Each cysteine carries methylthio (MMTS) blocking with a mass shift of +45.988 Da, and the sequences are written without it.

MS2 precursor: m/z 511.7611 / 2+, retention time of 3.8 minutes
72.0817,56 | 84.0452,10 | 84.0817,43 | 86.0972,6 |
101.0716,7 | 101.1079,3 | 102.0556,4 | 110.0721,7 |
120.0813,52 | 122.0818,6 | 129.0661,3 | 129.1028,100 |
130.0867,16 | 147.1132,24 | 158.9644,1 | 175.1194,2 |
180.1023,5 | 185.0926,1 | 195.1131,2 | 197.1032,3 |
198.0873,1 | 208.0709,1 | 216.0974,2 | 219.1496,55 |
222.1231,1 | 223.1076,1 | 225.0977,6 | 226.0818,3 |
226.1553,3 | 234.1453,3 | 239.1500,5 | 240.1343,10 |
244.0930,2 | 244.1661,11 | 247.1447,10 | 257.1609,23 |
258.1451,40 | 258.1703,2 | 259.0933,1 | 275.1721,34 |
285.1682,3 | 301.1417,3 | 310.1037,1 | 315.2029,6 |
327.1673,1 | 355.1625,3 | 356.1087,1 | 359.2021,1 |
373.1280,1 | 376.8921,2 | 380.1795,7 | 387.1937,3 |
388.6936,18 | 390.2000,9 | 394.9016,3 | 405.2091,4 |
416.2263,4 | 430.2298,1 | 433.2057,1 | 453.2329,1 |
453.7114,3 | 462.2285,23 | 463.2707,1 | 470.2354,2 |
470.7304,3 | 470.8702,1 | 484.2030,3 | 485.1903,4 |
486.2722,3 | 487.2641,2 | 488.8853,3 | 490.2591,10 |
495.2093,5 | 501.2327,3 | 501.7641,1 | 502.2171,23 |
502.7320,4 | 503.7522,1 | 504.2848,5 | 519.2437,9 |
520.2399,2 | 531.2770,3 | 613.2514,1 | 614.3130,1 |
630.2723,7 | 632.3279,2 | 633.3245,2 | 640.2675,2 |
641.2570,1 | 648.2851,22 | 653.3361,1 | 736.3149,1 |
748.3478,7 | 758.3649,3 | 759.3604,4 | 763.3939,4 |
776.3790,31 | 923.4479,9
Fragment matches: y1-H2O 129.1028, V immonium 72.0817, a2 219.1496, F immonium 120.0813, K-NH3 immonium 84.0817, y2-NH3 258.1451, y2 275.1721, y6 776.3790, y1 147.1132, y2-H2O 257.1609, y4-NH3 502.2171, y7 2+ 462.2285, y5 648.2851, y6 2+ 388.6936, y1-NH3 130.0867, b2 247.1447, E-H2O immonium 84.0452, y7 923.4479, y4 519.2437, y3 390.2000, Q immonium 101.0716, b6 748.3478, y6-NH3 2+ 380.1795, y5-H2O 630.2723, b4 504.2848, E immonium 102.0556, y6-NH3 759.3604, y6-H2O 758.3649, y7-NH3 2+ 453.7114, K immonium 101.1079, y4-H2O 501.2327, b4-H2O 486.2722, internal N(deam)Q 244.0930, internal N(deam)Q-CO 216.0974, b5 633.3245, internal EE 259.0933
Hits: {"VFKEEN(deam)QK": "confident, 99%"}
PTMs: deamidation on N6
Molecular formula: C45H71N11O16
Calculated monoisotopic mass: 1021.5080 Da
Precursor error: -0.4 ppm
Explained intensity: 79%
Bond coverage: 7 of 7
Source protein: Bcl-2-associated transcription factor 1 (BCLAF1, Q9NYF8)
Protein positions: 674-681
Species: Homo sapiens
Order taken from the database: none

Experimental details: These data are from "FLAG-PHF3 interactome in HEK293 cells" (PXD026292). Sample source (organism): Homo sapiens. Anti-FLAG M2 immunoprecipitation from transfected HEK293T lysates, glycine elution, reduction/alkylation, trypsin digest, C18 StageTip desalting; nanoLC (PepMap C18, 120 min gradient) on Q Exactive, data-dependent top-12 MS/MS. Experimental condition: strain: HEK293T; material: cells (anti-FLAG immunoprecipitate); time: 48 h after transfection; extract: glycine eluate, trypsin digest. Proteins were proteolysed with trypsin. Instrument used: Q Exactive. Fragmentation used: HCD.